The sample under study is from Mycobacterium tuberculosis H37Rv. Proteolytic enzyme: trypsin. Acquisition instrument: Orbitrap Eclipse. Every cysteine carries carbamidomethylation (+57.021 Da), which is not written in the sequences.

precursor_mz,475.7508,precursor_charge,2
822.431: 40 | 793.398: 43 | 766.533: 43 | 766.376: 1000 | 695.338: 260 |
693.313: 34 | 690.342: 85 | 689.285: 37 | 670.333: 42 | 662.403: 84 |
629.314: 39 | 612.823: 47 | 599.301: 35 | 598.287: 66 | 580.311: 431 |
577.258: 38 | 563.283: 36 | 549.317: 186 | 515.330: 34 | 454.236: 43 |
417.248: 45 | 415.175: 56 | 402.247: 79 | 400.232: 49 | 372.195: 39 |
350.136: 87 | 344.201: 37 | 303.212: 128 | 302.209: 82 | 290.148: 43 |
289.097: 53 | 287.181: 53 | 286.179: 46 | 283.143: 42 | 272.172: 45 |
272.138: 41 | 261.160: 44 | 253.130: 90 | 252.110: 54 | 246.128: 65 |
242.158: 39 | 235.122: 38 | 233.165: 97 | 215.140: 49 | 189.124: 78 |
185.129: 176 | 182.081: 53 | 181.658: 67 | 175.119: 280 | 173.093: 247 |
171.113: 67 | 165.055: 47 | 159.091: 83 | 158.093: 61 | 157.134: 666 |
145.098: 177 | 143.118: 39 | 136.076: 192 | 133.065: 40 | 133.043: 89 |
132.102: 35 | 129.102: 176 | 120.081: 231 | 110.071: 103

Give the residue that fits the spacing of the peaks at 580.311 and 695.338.
The spacing of 115.027 matches aspartate (D), whose residue mass is 115.027.

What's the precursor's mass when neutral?
949.487 Da, where the mass equals 2 times (m/z − 1.00728).

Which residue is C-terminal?
The residue is arginine (R).

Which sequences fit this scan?
AIADYLER (almost certain, 99%)

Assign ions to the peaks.
y6 766.376, a2 157.134, y4 580.311, y1 175.119, y5 695.338, immonium Y 136.076, b2 185.129, int(ADY) 350.136, y1-NH3 158.093, y3 417.248, y4-NH3 563.283